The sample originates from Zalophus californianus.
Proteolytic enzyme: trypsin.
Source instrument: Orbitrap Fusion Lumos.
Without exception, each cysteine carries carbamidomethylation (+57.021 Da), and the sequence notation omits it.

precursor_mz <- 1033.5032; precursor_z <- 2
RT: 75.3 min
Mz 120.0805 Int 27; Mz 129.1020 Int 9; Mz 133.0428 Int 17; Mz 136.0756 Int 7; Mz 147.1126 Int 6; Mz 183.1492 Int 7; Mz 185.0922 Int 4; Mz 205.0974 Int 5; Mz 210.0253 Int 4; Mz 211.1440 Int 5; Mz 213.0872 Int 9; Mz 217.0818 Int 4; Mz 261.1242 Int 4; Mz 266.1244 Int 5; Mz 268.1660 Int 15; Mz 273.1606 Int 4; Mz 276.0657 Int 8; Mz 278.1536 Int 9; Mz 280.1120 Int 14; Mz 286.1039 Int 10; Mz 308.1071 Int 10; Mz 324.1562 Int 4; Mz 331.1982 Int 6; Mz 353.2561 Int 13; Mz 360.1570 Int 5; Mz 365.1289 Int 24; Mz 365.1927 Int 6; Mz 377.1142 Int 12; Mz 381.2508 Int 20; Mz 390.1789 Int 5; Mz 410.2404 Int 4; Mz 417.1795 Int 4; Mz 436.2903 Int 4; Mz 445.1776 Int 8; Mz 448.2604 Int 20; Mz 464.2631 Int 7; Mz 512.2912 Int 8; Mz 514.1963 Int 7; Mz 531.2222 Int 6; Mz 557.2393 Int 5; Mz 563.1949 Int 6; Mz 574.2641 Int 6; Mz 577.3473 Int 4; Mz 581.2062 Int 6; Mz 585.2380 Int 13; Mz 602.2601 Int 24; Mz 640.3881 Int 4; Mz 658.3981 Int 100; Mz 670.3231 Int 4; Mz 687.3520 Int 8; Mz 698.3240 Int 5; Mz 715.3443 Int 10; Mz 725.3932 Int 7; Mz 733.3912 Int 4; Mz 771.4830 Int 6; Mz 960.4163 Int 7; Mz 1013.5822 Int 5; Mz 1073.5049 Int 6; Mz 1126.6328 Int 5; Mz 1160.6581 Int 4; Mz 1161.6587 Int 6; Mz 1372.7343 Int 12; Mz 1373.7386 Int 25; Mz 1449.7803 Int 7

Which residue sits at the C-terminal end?
Lysine, written K.

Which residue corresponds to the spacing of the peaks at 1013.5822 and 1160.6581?
Measured gap 147.0759 versus residue mass 147.0684: a match to phenylalanine (F).

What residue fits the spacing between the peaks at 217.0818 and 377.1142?
A difference of 160.0324 is observed; it matches cysteine (C) with carbamidomethylation, residue mass 160.0306.

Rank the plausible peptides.
TDCFGLPDFGNAIPIGLMK - 99%

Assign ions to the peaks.
ion	m/z
imm F	120.08
y1-H2O	129.10
imm C(cam)	133.04
y1	147.11
b2	217.08
y2-NH3	261.12
internal GLP	268.17
y2	278.15
internal PDF	360.16
internal CFG	365.13
b3	377.11
internal IPIG	381.25
internal FGNA	390.18
internal PDFG	417.18
y4	448.26
internal PIGLM	512.29
internal PDFGN	531.22
b5-H2O	563.19
b5	581.21
internal PDFGNA	602.26
y6	658.40
y7	771.48
y10	1013.58
y11	1160.66
y11 13C	1161.66
y13	1372.73

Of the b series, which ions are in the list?
b2, b3 and b5.